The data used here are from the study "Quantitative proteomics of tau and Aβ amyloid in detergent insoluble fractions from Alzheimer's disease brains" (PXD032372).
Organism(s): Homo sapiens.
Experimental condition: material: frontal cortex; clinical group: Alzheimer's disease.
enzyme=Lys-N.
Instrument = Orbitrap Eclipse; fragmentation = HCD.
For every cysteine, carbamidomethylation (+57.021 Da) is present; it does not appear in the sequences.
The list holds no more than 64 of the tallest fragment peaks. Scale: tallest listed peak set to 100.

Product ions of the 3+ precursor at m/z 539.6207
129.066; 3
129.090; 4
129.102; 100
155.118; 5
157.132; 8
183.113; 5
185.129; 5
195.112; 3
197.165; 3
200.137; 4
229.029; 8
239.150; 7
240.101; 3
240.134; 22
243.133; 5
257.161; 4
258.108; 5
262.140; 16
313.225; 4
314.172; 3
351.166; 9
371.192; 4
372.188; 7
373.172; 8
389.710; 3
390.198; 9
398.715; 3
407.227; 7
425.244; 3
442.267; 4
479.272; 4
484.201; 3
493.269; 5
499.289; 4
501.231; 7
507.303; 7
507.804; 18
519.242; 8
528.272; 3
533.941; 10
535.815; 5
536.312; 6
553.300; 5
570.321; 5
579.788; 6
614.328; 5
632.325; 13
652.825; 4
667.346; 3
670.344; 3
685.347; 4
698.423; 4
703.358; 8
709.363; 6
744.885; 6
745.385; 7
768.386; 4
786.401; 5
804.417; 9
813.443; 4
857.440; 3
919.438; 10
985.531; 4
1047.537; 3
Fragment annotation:
y2 +KD 262.140
y3 +Q 390.198
y4 +E 519.242
y5 +L 632.325
y6 +A 703.358
y7 +T 804.417
y8 +D 919.438
y9 +K 1047.537
y11 2+ +EQ 652.825
y12 2+ +L 709.363
y13 2+ +A 744.885
b2 +KA 200.137
b3 +L 313.225
b4 +E 442.267
b5 +Q 570.321
b6 +K 698.423
b7 +D 813.443
b7 2+ 407.227
b9 +TA 985.531
b9 2+ 493.269
b11 2+ +LE 614.328
y3-H2O 372.188
y3-NH3 373.172
y4-H2O 501.231
y6-H2O 685.347
y7-H2O 786.401
y10-NH3 2+ 579.788
b2-NH3 183.113
b4-NH3 425.244
b5-NH3 553.300
b7-NH3 2+ 398.715
precursor-NH3 3+ 533.941
int AL-CO 157.132
int AL 185.129
int LE 243.133
int QK 257.161
int EQ 258.108
int ALE 314.172
int LEQ 371.192
int LEQK 499.289
y13 2+ isotope 745.385
Call: KALEQKDTALEQKD, confident
Molecular formula: C68H117N19O26; Calculated monoisotopic mass: 1615.8417 Da; Matched intensity: 51%; Backbone bonds with an ion: 12 of 13; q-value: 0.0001; Protein match: Microtubule-associated protein 1A (MAP1A, P78559); Residues: 1455-1468; Species: Homo sapiens; Observed mass: 1615.840 Da